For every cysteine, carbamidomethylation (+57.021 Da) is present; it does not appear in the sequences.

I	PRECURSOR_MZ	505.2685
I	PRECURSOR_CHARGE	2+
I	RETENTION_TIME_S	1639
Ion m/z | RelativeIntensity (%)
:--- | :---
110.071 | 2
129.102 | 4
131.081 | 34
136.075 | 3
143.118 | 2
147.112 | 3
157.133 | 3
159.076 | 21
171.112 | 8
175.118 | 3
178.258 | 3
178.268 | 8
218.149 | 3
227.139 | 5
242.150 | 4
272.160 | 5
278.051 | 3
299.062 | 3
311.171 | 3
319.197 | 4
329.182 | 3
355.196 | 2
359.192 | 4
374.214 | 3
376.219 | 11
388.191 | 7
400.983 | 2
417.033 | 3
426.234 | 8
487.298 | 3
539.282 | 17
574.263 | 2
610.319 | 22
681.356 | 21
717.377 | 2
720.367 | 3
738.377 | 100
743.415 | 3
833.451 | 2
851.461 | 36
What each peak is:
| m/z | ion |
|---|---|
| 738.377 | y(8) |
| 851.461 | y(9) |
| 131.081 | a(2) |
| 610.319 | y(6) |
| 159.076 | b(2) |
| 681.356 | y(7) |
| 539.282 | y(5) |
| 376.219 | y(4) |
| 426.234 | y(9)^2 |
| 171.112 | int. LG |
| 272.160 | b(3) |
| 359.192 | y(4)-NH3 |
| 242.150 | int. ALG |
| 319.197 | y(3) |
| 129.102 | y(1)-H2O |
| 147.112 | y(1) |
| 218.149 | y(2) |
| 329.182 | b(4) |
| 136.075 | Y immonium |
| 720.367 | y(8)-H2O |
| 311.171 | b(4)-H2O |
| 833.451 | y(9)-H2O |
| 143.118 | int. LG-CO |
Potential peptides:
#1 SALGAAYGTAK [99%]
Modified residues: none; Molecular formula: C44H72N12O15; Calculated mass: 1008.5240 Da; Share of listed intensity explained: 85%; Bond coverage: 9 of 10; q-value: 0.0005; From protein: V-type proton ATPase proteolipid subunit (ATP6V0C, A0A096NL63); Residues: 26-36; Stretches of unproven order: S1-A2

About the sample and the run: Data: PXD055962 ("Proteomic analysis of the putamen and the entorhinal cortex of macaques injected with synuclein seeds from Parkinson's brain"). Putamen and entorhinal cortex patches lysed in RIPA; 5 µg protein short SDS-PAGE, in-gel trypsin digestion, peptide extraction; label-free LC-MS/MS on Orbitrap Fusion Lumos. Conditions of this sample: organism: Papio (baboon). Cleaved with trypsin. Mass spectrometer Orbitrap Fusion Lumos, fragmentation HCD.